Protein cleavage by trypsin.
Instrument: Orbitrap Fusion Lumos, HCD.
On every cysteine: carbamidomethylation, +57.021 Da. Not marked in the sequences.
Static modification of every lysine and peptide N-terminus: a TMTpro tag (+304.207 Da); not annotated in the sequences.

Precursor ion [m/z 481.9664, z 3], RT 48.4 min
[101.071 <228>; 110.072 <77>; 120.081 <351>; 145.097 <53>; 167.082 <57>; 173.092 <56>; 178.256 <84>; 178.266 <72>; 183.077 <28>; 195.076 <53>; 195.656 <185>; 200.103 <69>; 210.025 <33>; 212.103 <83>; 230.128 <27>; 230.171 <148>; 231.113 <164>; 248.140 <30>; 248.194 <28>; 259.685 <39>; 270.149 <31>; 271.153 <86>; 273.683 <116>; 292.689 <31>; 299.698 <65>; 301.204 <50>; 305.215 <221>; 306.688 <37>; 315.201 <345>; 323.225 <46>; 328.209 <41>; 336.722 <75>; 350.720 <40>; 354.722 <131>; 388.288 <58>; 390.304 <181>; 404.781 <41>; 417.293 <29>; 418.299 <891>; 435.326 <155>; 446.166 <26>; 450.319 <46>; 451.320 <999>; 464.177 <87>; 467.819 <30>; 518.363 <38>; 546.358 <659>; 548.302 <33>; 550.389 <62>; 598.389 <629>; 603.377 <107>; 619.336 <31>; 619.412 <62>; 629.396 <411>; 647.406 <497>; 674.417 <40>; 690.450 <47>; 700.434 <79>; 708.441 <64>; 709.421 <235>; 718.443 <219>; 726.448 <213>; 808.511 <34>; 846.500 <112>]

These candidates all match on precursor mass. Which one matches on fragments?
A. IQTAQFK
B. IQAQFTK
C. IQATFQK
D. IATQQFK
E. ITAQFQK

Answer: A
Matched b and y fragment ions: 9 for A, 3 for B, 5 for C, 7 for D and 4 for E.

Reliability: 99%
Fragment matches: 101.07 = Q immonium, 120.08 = F immonium, 145.10 = int TA-28, 173.09 = int TA, 200.10 = int AQ, 299.70 = y2(2+), 305.22 = tag ion, 390.30 = a1, 418.30 = b1, 451.32 = y1, 518.36 = a2, 546.36 = b2, 598.39 = y2, 619.41 = a3, 629.40 = b3-18, 647.41 = b3, 690.45 = a4, 700.43 = b4-18, 708.44 = y3-18, 709.42 = y3-17, 718.44 = b4, 726.45 = y3, 846.50 = b5